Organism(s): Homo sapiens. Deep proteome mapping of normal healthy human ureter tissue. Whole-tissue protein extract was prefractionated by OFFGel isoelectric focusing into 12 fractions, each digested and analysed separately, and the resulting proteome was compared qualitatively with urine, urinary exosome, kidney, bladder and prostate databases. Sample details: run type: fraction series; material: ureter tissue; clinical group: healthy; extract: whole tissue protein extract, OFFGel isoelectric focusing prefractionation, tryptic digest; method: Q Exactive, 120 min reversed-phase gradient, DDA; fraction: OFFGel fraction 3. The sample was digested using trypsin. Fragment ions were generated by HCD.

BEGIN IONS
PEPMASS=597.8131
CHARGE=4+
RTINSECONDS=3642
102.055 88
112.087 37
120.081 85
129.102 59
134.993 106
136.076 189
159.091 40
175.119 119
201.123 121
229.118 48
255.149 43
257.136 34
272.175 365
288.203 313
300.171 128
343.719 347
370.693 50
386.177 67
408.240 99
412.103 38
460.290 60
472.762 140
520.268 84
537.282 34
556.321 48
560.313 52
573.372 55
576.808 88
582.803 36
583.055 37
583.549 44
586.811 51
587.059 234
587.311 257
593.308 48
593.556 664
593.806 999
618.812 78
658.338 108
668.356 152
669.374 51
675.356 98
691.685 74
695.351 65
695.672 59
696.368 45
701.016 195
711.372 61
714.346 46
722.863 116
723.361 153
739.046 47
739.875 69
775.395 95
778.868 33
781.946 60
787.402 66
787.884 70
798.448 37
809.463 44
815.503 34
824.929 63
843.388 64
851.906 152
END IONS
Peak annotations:
- y1 +R, 175.119
- y2 +L, 288.203
- y5 2+ +LRE, 343.719
- y6 2+ +E, 408.240
- y7 2+ +E, 472.762
- y8 2+ +E, 537.282
- y9 2+ +Y, 618.812
- y10 2+ +L, 675.356
- y11 2+ +E, 739.875
- y12 2+ +A, 775.395
- y13 2+ +V, 824.929
- y16 3+ +PTR, 668.356
- y17 3+ +E, 711.372
- b2 +(+43.01)-GR, 257.136
- b3 +E, 386.177
- b6 2+ +PTR, 370.693
- b9 2+ +VAE, 520.268
- b10 2+ +L, 576.808
- b11 2+ +Y, 658.338
- b12 2+ +E, 722.863
- b14 2+ +EE, 851.906
- b17 3+ +LRE, 701.016
- y4-NH3, 556.321
- y6-NH3, 798.448
- b12-NH3 2+, 714.346
- b13-NH3 2+, 778.868
- b14-NH3 2+, 843.388
- precursor-H2O 4+, 593.308
- precursor-NH3 4+, 593.556
- immonium E, 102.055
- immonium R-NH3, 112.087
- immonium Y, 136.076
- precursor-NH3 4+ isotope, 593.806
- b12 2+ isotope, 723.361
Sequences that fit:
1) (+43.01)-GREPTRVAELYEEELRELR (prob. 99%)
PTMs: carbamylation on the N-terminus; Molecular formula: C101H166N32O35; Precursor mass error: +1.7 ppm; Explained intensity: 67%; Bond coverage: 13 of 18; Source protein: Desmin (DES, P17661); Position in protein: 145-163; Species: Homo sapiens